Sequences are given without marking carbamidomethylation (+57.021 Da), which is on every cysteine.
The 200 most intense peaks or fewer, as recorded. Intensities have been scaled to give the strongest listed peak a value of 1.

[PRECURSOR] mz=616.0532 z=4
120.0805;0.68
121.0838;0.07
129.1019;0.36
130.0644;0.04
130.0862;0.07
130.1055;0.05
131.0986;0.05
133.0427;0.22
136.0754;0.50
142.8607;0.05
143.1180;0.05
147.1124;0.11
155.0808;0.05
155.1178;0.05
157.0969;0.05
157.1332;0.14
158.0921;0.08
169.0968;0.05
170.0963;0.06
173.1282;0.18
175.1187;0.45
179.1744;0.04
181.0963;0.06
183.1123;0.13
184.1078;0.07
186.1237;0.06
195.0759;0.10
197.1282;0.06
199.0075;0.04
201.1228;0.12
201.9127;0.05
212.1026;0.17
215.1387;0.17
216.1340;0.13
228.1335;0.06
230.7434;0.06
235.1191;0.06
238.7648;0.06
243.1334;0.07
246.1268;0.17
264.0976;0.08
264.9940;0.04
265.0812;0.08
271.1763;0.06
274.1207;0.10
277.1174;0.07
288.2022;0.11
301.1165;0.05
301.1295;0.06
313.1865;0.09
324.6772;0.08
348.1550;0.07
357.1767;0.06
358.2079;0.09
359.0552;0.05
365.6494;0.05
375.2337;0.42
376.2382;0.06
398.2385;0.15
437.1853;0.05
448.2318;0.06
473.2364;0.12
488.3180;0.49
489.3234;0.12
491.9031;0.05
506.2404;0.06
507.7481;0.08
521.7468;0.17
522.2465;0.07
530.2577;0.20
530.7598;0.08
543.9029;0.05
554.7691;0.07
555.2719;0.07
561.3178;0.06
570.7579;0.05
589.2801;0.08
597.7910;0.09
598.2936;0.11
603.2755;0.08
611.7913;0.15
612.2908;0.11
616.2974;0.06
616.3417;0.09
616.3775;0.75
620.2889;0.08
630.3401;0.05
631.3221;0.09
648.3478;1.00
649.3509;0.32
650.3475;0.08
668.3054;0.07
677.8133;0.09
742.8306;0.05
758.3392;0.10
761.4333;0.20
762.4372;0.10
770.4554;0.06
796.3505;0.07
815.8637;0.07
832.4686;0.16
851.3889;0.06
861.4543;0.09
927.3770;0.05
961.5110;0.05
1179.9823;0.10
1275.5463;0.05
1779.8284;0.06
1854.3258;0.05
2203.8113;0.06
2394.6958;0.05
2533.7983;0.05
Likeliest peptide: NPSKPHFNHYMFEAICLSIR, 0.98
Monoisotopic mass: 2460.1831 Da | Error: +0.2 ppm | Matched intensity: 59% | Cleavages seen: 11 of 19 | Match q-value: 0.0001 | Protein match: Exportin-2 (CSE1L, P55060) | Order taken from the database: N1-P2, S3-H9, M11-F12
Marked peaks:
* 175.1187 = y1
* 288.2022 = y2
* 375.2337 = y3
* 488.3180 = y4
* 648.3478 = y5
* 324.6772 = y5^2
* 761.4333 = y6
* 832.4686 = y7
* 961.5110 = y8
* 212.1026 = b2
* 530.2577 = b9^2
* 611.7913 = b10^2
* 158.0921 = y1-NH3
* 271.1763 = y2-NH3
* 358.2079 = y3-NH3
* 630.3401 = y5-H2O
* 631.3221 = y5-NH3
* 195.0759 = b2-NH3
* 521.7468 = b9-NH3^2
* 603.2755 = b10-NH3^2
* 668.3054 = b11-H2O^2
* 184.1078 = a2
* 173.1282 = internal LS-CO
* 183.1123 = internal LS-H2O
* 201.1228 = internal LS
* 216.1340 = internal SK
* 235.1191 = internal PH
* 246.1268 = internal IC-CO
* 274.1207 = internal IC
* 277.1174 = internal FE
* 301.1295 = internal HY
* 313.1865 = internal PSK
* 348.1550 = internal FEA
* 796.3505 = internal PHFNHY
* 120.0805 = Imm-F
* 133.0427 = Imm-C(cam)
* 136.0754 = Imm-Y
* 121.0838 = Imm-F iso1
* 376.2382 = y3 iso1
* 489.3234 = y4 iso1
* 522.2465 = b9-NH3^2 iso1
* 530.7598 = b9^2 iso1
* 612.2908 = b10^2 iso1
* 649.3509 = y5 iso1
* 762.4372 = y6 iso1

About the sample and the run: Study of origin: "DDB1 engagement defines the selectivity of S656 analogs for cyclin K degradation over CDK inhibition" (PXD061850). The sample material stems from Homo sapiens. Experimental condition: strain: OCI-AML5; material: cells. Cleavage enzyme: trypsin. Which instrument and fragmentation? Q Exactive HF and HCD.